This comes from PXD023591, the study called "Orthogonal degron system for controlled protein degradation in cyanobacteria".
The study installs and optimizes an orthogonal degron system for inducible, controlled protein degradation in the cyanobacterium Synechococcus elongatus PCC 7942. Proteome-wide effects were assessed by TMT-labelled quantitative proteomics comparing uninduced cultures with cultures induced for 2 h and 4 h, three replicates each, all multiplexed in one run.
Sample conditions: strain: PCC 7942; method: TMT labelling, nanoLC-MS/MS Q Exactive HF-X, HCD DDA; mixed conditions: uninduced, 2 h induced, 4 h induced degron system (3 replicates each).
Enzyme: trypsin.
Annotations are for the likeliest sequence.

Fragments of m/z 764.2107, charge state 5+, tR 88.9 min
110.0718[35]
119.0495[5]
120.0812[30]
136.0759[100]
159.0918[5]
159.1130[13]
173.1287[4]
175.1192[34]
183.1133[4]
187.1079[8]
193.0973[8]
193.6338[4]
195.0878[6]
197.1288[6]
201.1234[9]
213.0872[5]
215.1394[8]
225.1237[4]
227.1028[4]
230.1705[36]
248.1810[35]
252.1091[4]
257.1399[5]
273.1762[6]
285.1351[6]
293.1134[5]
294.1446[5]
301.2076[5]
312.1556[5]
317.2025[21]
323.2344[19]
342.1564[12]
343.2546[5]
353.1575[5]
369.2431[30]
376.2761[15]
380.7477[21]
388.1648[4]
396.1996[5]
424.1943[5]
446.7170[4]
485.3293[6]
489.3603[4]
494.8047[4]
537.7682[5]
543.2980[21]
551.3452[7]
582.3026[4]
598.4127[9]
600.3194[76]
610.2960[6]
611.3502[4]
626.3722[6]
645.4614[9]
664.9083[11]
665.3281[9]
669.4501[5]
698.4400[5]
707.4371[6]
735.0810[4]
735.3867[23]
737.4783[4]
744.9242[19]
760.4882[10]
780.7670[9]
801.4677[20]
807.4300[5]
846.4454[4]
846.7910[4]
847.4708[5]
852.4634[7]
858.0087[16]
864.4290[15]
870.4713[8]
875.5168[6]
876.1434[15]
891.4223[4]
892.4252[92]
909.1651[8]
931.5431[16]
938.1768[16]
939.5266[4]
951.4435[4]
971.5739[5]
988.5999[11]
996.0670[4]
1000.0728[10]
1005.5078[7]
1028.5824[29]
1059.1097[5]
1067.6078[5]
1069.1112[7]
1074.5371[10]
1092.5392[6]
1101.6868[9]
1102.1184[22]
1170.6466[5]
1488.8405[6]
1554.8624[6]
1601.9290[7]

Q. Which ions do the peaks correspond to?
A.
ion	m/z
y1	175.1192
y3	645.4614
y3 2+	323.2344
y4	760.4882
y4 2+	380.7477
y5	875.5168
y6	988.5999
y6 2+	494.8047
y7	1101.6868
y7 2+	551.3452
y9 2+	664.9083
y10	1488.8405
y10 2+	744.9242
y11	1601.9290
y11 2+	801.4677
y12 2+	858.0087
y13 2+	931.5431
y14 2+	1000.0728
y15 2+	1028.5824
y16 2+	1102.1184
y16 3+	735.0810
y17 2+	1170.6466
y17 3+	780.7670
y19 3+	852.4634
y20 3+	876.1434
y21 3+	909.1651
y22 3+	938.1768
b1	317.2025
b3	543.2980
b4	600.3194
b6	892.4252
b7	1005.5078
b8	1092.5392
y6-NH3	971.5739
b8-H2O	1074.5371
a6	864.4290
SV-CO internal	159.1130
IS-CO internal	173.1287
IS-H2O internal	183.1133
SV internal	187.1079
GH internal	195.0878
IS internal	201.1234
PE internal	227.1028
NH internal	252.1091
HF-CO internal	257.1399
HF internal	285.1351
YE internal	293.1134
HFG internal	342.1564
TNH internal	353.1575
LC(cam)N internal	388.1648
ATNH internal	424.1943
H immonium	110.0718
F immonium	120.0812
Y immonium	136.0759
cleaved tag	230.1705

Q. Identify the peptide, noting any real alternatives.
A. (tmt)-SPEGYEISVATNHFGHFLLC(cam)NLLLDDLK(tmt)R [firm]

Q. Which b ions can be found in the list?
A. b1, b3, b4, b6, b7 and b8.

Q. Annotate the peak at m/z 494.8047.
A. At m/z 494.8047: y6 2+, corresponding to the last 6 residues (LDDLKR), charge 2+.

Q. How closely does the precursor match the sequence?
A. Since the calculated m/z is 764.2088, the error works out to +2.5 ppm.

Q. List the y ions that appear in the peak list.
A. y1, y3, y4, y5, y6, y7, y9, y10, y11, y12, y13, y14, y15, y16, y17, y19, y20, y21 and y22.